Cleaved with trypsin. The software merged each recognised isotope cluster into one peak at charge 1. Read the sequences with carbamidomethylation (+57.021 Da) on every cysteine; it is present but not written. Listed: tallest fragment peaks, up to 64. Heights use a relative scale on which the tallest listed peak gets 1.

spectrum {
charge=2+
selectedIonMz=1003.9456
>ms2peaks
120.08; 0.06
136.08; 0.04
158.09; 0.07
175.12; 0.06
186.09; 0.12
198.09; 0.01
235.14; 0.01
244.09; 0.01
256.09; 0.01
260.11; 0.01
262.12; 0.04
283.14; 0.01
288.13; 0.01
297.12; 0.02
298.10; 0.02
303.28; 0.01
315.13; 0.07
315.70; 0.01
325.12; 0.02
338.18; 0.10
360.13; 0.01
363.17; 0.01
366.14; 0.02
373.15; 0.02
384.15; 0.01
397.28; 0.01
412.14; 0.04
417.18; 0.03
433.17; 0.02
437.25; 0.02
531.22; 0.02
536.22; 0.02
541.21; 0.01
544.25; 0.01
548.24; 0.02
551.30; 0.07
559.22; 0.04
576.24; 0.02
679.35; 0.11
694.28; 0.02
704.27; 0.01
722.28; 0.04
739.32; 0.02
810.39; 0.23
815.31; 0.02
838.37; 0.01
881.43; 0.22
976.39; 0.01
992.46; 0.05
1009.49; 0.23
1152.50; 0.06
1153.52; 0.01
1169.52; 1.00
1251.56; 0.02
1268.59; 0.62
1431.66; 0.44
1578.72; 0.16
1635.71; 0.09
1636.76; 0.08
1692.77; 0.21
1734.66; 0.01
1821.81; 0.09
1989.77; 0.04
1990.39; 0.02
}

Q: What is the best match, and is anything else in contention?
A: NAEGGFYVCQAMQNVYR
Assignment confidence: very high

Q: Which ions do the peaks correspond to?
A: y9 1169.52 | y10 1268.59 | y11 1431.66 | y8 1009.49 | y6 810.39 | y7 881.43 | y14 1692.77 | y12 1578.72 | b2 186.09 | y5 679.35 | y2 338.18 | y13 1635.71 | y15 1821.81 | y4 551.30 | a2 158.09 | b3 315.13 | y1 175.12 | y9-NH3 1152.50 | imm F 120.08 | y8-NH3 992.46 | imm Y 136.08 | internal-GGF 262.12 | b5-NH3 412.14 | b7-NH3 722.28 | b6-NH3 559.22 | b6 576.24 | y3 437.25 | a6 548.24 | y10-NH3 1251.56 | b3-NH3 298.10 | b3-H2O 297.12 | b8 838.37 | internal-EGG 244.09 | internal-CQA 360.13 | internal-VC 260.11

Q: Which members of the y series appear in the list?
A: y1, y2, y3, y4, y5, y6, y7, y8, y9, y10, y11, y12, y13, y14 and y15.

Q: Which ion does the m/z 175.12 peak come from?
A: m/z 175.12 = y1; the last residue (R), charge 1+.

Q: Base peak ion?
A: The peak at m/z 1169.52 belongs to y9, i.e. the last 9 residues (CQAMQNVYR), charge 1+.